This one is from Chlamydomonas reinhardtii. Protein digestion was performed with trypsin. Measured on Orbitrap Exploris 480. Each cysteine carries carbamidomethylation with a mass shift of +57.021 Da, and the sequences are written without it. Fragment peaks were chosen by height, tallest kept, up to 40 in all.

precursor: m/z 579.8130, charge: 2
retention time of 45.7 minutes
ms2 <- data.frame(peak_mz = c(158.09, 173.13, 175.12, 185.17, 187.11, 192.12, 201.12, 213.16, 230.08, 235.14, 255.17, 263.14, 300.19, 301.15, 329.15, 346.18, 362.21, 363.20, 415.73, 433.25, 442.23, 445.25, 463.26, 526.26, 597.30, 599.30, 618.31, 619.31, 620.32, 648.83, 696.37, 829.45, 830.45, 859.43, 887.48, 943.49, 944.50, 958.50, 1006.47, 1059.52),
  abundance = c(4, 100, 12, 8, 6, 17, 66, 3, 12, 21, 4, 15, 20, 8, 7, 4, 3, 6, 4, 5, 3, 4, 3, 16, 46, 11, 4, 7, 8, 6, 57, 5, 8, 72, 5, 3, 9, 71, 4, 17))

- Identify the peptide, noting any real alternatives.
  TVVYVAYSTR, 99%

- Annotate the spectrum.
  158.09 → y1-NH3
173.13 → a2
175.12 → y1
201.12 → b2
235.14 → int. VY-CO
263.14 → int. VY
300.19 → b3
346.18 → y3-NH3
362.21 → int. VVY
363.20 → y3
433.25 → int. VYVA
445.25 → b4-H2O
463.26 → b4
526.26 → y4
597.30 → y5
696.37 → y6
859.43 → y7
958.50 → y8

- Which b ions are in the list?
  b2, b3 and b4.

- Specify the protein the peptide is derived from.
  Uncharacterized protein (CHLRE_08g361850v5, A0A2K3DGL4), residues 178 to 187.

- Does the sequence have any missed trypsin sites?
  Missed cleavages: none.